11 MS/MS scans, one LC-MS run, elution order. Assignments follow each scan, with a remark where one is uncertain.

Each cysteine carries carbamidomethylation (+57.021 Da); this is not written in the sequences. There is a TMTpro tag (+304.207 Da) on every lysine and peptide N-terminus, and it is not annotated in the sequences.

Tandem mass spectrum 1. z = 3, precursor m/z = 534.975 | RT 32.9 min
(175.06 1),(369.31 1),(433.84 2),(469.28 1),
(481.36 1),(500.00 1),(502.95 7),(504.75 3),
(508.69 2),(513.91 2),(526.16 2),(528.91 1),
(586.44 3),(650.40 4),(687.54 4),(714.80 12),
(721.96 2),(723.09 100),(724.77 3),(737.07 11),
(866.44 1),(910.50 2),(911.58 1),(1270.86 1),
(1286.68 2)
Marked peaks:
175.06	y(1)
737.07	y(6)
504.75	b(4)²⁺
586.44	b(5)²⁺
650.40	b(6)²⁺
714.80	b(7)²⁺
Putative peptide: KEAAYQER (confidence 99%)
Formula: C58[13C]14H117N15[15N]4O21
Theoretical neutral mass: 1601.9023 Da
Share of listed intensity explained: 19%
Protein match: RNA-binding protein 25 (Rbm25, B2RY56)

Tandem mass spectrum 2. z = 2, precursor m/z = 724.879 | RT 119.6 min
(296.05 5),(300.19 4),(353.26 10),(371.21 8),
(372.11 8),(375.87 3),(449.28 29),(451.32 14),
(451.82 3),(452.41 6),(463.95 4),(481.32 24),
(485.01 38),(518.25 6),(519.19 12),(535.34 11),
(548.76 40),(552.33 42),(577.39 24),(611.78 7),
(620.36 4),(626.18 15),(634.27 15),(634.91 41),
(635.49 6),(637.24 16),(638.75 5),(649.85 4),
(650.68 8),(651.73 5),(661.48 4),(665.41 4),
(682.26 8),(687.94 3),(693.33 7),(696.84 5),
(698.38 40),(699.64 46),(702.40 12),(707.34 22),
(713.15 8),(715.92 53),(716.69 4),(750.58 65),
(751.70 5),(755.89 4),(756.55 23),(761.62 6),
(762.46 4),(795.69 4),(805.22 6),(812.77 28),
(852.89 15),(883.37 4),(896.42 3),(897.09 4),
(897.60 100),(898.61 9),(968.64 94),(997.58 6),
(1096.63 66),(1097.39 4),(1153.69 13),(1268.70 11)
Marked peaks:
353.26	y(3)
481.32	y(4)
552.33	y(5)
699.64	y(6)
883.37	y(8)
997.58	y(9)
452.41	b(1)
750.58	b(4)
897.60	b(5)
968.64	b(6)
1096.63	b(7)
1153.69	b(8)
535.34	y(5)-NH3
620.36	b(3)-NH3
715.92	parent-H2O²⁺
751.70	b(4) isotope
898.61	b(5) isotope
Putative peptide: FNALFAQGNY (confidence 99%)
Formula: C62[13C]7H98N14[15N]2O18
Theoretical neutral mass: 1447.7421 Da
Share of listed intensity explained: 50%

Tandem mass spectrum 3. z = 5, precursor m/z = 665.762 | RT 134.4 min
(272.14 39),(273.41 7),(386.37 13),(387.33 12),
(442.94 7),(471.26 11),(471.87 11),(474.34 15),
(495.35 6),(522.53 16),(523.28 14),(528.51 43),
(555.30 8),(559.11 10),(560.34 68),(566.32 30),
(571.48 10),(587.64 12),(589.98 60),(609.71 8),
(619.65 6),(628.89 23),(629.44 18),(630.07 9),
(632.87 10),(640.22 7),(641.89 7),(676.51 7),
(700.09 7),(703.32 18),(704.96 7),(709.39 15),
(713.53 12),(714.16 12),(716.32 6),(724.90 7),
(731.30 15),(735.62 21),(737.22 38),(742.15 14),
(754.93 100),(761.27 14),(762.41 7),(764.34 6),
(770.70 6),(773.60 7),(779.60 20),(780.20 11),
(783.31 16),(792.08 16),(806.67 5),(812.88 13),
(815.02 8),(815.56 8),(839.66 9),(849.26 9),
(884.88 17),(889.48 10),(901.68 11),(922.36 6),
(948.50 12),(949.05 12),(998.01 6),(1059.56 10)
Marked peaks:
272.14	y(2)
474.34	y(4)
761.27	y(7)
889.48	y(8)
523.28	y(10)²⁺
559.11	y(11)²⁺
779.60	y(15)²⁺
815.02	y(16)²⁺
922.36	y(18)²⁺
386.37	b(4)²⁺
442.94	b(5)²⁺
471.26	b(6)²⁺
571.48	b(8)²⁺
628.89	b(9)²⁺
792.08	b(12)²⁺
948.50	b(15)²⁺
640.22	b(3)-H2O
762.41	y(7) isotope
Putative peptide: SHEILGISDPQTLAQVLTAGVQSSLSDPR picked at isotope +1 (confidence 95%)
Formula: C137[13C]7H240N38[15N]2O49
Theoretical neutral mass: 3322.7693 Da
Share of listed intensity explained: 24%
Protein match: Retinol-binding protein 3 (Rbp3, P49194)

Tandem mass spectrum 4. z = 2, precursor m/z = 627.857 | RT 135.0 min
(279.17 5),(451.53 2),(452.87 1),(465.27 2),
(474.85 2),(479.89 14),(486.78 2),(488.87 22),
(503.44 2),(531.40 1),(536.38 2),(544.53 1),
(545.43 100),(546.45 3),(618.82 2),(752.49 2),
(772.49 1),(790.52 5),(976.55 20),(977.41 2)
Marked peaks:
279.17	y(2)
465.27	y(3)
752.49	y(6)
503.44	b(2)
790.52	b(5)
976.55	b(6)
772.49	b(5)-H2O
977.41	b(6) isotope
Putative peptide: VVEGTWIF (confidence 80%); else other (confidence 20%)

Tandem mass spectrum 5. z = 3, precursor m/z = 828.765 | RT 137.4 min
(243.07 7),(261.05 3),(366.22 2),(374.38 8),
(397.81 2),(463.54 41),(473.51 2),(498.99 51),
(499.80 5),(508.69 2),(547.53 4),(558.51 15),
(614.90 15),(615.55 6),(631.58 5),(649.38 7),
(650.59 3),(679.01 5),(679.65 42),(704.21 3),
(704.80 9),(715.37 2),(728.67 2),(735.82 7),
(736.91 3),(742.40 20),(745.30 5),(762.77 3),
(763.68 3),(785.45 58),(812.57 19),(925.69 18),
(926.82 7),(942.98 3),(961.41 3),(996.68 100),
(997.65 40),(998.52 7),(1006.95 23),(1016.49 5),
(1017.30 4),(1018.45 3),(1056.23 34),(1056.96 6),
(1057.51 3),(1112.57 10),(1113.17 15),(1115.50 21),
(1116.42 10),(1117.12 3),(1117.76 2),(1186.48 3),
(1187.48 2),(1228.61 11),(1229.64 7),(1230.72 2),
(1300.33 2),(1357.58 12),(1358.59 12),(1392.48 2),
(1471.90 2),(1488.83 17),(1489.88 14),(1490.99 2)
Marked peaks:
374.38	y(3)
473.51	y(4)
1488.83	y(14)
649.38	b(4)
812.57	b(5)
925.69	b(6)
463.54	b(6)²⁺
996.68	b(7)
498.99	b(7)²⁺
1006.95	b(17)²⁺
1056.23	b(18)²⁺
1112.57	b(19)²⁺
615.55	b(10)-H2O²⁺
926.82	b(6) isotope
997.65	b(7) isotope
1489.88	y(14) isotope
Putative peptide: GSVTYIAPPGNYDASDVVLEL (confidence 90%)
Formula: C106[13C]7H175N23[15N]2O37
Theoretical neutral mass: 2483.2756 Da
Share of listed intensity explained: 52%
Protein match: V-type proton ATPase catalytic subunit A (Atp6v1a, P50516)

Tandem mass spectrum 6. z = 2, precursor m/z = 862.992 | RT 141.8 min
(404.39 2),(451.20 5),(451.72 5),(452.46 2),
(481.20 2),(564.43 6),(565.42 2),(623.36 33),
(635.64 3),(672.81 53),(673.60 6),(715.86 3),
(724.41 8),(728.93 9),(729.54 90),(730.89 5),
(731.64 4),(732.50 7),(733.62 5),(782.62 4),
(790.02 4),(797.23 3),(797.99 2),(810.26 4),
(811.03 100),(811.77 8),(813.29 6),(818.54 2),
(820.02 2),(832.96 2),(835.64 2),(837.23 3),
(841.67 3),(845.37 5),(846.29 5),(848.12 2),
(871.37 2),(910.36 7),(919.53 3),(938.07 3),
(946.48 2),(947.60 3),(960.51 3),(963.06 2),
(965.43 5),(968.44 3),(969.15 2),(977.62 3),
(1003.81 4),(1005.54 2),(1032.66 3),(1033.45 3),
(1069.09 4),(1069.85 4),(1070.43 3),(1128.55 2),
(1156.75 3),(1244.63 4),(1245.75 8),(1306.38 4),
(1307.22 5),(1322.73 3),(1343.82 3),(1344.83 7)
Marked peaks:
481.20	y(4)
404.39	b(1)
960.51	b(6)
1244.63	b(9)
1343.82	b(10)
1128.55	b(8)-NH3
Putative peptide: VSVEQIANVVLYS (confidence 65%); else other (confidence 35%)

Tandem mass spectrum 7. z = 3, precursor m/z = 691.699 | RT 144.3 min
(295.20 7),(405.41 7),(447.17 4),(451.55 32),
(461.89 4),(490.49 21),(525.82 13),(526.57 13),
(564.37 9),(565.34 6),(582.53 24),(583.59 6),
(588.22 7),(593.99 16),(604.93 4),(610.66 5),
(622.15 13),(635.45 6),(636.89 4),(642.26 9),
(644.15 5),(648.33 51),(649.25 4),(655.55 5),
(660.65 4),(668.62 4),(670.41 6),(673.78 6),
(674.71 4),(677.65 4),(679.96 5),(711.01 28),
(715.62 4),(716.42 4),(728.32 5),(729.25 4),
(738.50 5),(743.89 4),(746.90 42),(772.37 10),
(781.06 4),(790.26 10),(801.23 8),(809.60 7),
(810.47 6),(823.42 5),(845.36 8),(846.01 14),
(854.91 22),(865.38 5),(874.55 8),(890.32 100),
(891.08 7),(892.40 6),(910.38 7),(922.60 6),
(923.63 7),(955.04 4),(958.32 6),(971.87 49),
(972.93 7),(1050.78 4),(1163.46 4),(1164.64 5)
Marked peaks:
295.20	y(2)
738.50	b(4)
809.60	b(5)
922.60	b(6)
490.49	b(7)²⁺
1050.78	b(8)
525.82	b(8)²⁺
711.01	b(11)²⁺
746.90	b(12)²⁺
790.26	b(13)²⁺
854.91	b(14)²⁺
890.32	b(15)²⁺
971.87	b(16)²⁺
564.37	y(5)-H2O
635.45	y(6)-H2O
582.53	y(5) or b(9)²⁺
Putative peptide: FQSAAIGALQEASEAYL (confidence 90%)
Formula: C87[13C]7H146N20[15N]2O30
Theoretical neutral mass: 2072.0751 Da
Share of listed intensity explained: 49%

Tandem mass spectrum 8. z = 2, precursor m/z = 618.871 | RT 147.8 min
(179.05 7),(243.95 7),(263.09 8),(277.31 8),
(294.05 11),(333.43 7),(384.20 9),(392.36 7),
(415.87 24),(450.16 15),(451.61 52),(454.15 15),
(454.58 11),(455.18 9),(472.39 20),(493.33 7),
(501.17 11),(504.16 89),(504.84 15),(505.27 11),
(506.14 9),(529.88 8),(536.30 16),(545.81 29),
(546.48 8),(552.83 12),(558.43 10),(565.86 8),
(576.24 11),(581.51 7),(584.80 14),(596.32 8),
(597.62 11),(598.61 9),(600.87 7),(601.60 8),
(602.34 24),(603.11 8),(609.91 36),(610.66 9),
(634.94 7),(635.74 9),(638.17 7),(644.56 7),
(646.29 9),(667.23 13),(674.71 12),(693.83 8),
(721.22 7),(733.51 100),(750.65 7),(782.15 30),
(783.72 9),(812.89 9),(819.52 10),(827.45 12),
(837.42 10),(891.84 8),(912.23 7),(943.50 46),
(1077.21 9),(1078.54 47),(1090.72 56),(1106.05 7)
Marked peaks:
294.05	y(2)
504.16	y(4)
819.52	y(7)
602.34	b(3)
733.51	b(4)
943.50	b(6)
1090.72	b(7)
609.91	parent-H2O²⁺
Putative peptide: IALMPLFQ (confidence 98%)
Formula: C53[13C]7H98N10[15N]2O13S
Theoretical neutral mass: 1235.7273 Da
Share of listed intensity explained: 36%
Protein match: NADH dehydrogenase [ubiquinone] 1 alpha subcomplex subunit 13 (Ndufa13, Q9ERS2)

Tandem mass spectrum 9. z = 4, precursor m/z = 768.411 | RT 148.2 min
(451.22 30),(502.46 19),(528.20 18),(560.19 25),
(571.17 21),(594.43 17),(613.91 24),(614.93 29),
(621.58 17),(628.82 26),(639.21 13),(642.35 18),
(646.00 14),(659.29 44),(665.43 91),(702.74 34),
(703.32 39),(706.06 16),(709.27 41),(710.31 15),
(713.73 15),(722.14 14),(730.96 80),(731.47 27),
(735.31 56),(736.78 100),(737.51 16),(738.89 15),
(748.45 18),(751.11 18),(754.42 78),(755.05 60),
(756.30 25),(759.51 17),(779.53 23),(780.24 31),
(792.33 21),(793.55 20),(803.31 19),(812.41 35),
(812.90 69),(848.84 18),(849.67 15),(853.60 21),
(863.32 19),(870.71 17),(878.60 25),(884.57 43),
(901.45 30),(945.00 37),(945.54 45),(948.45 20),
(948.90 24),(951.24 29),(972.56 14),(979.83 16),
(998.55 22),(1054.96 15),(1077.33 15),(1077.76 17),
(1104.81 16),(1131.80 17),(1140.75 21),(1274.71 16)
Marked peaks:
735.31	y(7)
792.33	y(8)
863.32	y(9)
884.57	b(5)
628.82	b(9)²⁺
848.84	b(13)²⁺
1104.81	b(18)²⁺
Putative peptide: SHEILGISDPQTLAQVLTAGVQSSLSD (confidence 85%); else other (confidence 15%)
Formula: C126[13C]7H221N33[15N]2O47
Theoretical neutral mass: 3069.6155 Da
Share of listed intensity explained: 11%
Protein match: Retinol-binding protein 3 (Rbp3, P49194)

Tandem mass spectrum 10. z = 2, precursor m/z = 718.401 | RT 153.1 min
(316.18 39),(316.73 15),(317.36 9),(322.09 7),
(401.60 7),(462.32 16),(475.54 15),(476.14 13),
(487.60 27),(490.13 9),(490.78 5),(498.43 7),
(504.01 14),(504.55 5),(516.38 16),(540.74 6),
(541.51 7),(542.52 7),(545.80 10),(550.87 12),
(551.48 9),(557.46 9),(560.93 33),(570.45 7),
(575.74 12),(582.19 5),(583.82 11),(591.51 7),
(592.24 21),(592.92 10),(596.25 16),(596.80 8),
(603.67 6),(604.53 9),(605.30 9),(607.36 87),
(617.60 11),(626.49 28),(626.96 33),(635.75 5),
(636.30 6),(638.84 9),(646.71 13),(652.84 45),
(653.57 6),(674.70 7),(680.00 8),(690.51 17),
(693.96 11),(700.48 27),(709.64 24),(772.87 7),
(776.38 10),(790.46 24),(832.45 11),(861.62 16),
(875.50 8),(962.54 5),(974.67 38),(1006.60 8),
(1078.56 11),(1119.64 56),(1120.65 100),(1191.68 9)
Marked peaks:
462.32	y(4)
832.45	y(7)
604.53	b(3)
790.46	b(4)
861.62	b(5)
974.67	b(6)
1191.68	b(8)
709.64	parent-H2O²⁺
Putative peptide: ADIWALGCLL (confidence 90%)
Formula: C60[13C]7H107N13[15N]2O17S
Theoretical neutral mass: 1434.7866 Da
Share of listed intensity explained: 14%

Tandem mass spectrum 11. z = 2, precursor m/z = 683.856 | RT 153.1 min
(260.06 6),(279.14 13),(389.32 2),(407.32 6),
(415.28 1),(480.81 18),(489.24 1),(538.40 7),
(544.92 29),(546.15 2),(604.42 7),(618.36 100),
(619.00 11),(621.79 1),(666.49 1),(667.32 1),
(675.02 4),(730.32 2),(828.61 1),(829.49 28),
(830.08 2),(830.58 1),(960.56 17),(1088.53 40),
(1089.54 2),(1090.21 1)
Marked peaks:
279.14	y(2)
407.32	y(3)
538.40	y(4)
829.49	b(4)
960.56	b(5)
1088.53	b(6)
389.32	y(3)-H2O
675.02	parent-H2O²⁺
1089.54	b(6) isotope
Putative peptide: FDYVMQFL (confidence 99%)
Formula: C60[13C]7H96N10[15N]2O16S
Theoretical neutral mass: 1365.6964 Da
Share of listed intensity explained: 39%
Protein match: Glutaminase kidney isoform, mitochondrial (Gls, D3Z7P3)

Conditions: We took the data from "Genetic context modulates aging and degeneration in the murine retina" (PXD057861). The specimen is from Mus musculus. Recorded for this sample: material: retina; mixed conditions: nine mouse strains at 4, 12 and 18 months, both sexes, plus pooled carrier channel. The proteins underwent trypsin digestion. Instrument = Orbitrap Eclipse; fragmentation = CID. Expect fragment mass errors of up to 0.5 m/z.